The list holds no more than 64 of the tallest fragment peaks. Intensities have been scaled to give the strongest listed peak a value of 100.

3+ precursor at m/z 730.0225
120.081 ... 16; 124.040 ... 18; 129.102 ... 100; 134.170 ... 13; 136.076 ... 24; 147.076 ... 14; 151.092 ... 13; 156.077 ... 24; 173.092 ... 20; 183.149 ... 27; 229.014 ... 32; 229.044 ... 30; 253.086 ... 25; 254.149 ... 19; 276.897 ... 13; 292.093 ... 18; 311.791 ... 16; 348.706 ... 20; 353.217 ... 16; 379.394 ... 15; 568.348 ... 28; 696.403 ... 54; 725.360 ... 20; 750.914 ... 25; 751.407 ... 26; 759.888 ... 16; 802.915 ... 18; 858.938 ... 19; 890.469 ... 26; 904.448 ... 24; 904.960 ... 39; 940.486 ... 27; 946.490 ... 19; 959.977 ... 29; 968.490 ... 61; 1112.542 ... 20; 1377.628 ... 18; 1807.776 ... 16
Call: KSPVGVQPILNEHTFC[Carbamidomethyl]AGM[Oxidation]S
Match confidence: 90%
Next best: none
Modified residues: carbamidomethylation on C16 and oxidation on M19
Formula: C94H150N26O30S2
Calculated monoisotopic mass: 2187.0453 Da
Mass error: +0.2 ppm
Matched intensity: 32%
Backbone bonds with an ion: 4 of 19
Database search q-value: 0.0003
Source protein: Haptoglobin (HP, P00738)
Position in protein: 325-344
Species: Homo sapiens
Residues whose order the peaks leave open: K1-V6, P8-T14, F15-G18, M19-S20
Ions assigned: immonium F (120.081) | y2 (253.086) | internal-PVG (254.149) | y3-H2O (292.093) | b7^2 (348.706) | internal-PVGV (353.217) | b6 (568.348) | b7 (696.403) | b14^2 (750.914) | b18-NH3^2 (959.977) | b18^2 (968.490)

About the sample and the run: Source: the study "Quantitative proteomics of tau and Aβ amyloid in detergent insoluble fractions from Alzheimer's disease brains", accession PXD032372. Organism(s): Homo sapiens. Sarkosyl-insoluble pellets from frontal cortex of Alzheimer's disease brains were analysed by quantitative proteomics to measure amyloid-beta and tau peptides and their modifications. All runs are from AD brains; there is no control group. The protease here was Lys-N. The fragmentation method was HCD, and the measurements were made on Orbitrap Eclipse.